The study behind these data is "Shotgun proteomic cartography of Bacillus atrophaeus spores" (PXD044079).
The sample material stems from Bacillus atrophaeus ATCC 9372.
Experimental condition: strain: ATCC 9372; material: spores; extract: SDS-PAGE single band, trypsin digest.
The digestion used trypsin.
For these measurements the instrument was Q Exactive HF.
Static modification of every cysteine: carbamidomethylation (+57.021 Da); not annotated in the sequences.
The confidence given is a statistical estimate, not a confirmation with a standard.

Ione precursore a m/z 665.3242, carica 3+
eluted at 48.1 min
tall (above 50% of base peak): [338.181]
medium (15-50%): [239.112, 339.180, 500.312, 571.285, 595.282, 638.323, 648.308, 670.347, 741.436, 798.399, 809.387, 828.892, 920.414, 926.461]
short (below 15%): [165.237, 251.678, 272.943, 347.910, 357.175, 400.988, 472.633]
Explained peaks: y2+ = 338.18; b5+ = 571.29; b6+ = 670.35; b7+ = 798.40; y6+ = 809.39; b14++ = 828.89; y7-NH3+ = 920.41; b8+ = 926.46
Assignment: DREGIVQQMQNNKDYR
Match confidence: 0.90
Elemental formula: C81H132N28O29S
Calculated mass: 1992.9436 Da
Source protein: UDP-N-acetylenolpyruvoylglucosamine reductase (murB, A0ABM5LWC3)
Taxon: Bacillus atrophaeus
Order taken from the database: D1-I5, M9-Q10, N11-D14, Y15-R16